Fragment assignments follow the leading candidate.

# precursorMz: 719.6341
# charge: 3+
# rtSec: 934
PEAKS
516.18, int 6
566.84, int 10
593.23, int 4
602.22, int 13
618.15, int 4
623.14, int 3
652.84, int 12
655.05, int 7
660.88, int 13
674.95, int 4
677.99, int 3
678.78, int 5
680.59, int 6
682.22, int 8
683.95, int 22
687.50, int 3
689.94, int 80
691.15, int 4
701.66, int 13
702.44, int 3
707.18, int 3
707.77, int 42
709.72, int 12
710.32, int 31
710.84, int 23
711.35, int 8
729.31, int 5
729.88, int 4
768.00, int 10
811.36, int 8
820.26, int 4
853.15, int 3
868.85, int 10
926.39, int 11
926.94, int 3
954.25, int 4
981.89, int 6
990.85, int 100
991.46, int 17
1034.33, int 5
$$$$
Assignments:
- y6, 623.14
- y8 +DD, 853.15
- y9 +T, 954.25
- b7, 682.22
- b10(2+) +IHV, 516.18
- b11(2+) +T, 566.84
- b12(2+) +A, 602.22
- b13(2+) +T, 652.84
- b14(2+) +D, 710.32
- b15(2+) +D, 768.00
- b16(2+) +S, 811.36
- b17(2+) +D, 868.85
- b18(2+) +D, 926.39
- b19(2+) +E, 990.85
- b20(2+) +S, 1034.33
- b20(3+), 689.94
Assignment: HGTAEADIHVTATDDSDDESA
Probability: 99%
Modifications: none
Mass error: +1.2 ppm
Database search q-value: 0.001
From protein: Hsp20-type molecular chaperone (hsp20D, Q9HSD8)
Measured neutral mass: 2155.880 Da

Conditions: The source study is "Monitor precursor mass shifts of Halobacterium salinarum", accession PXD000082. The study's record names Halobacterium salinarum and Homo sapiens. Sample conditions: strain: NRC-1; material: gas vesicle-depleted cell lysate; medium: complex Halobacterium medium with trace metals (CM+). For digestion, trypsin was used. The instrument in this experiment was LTQ Orbitrap; ions were fragmented by CID. Expect fragment mass errors of up to 0.5 m/z.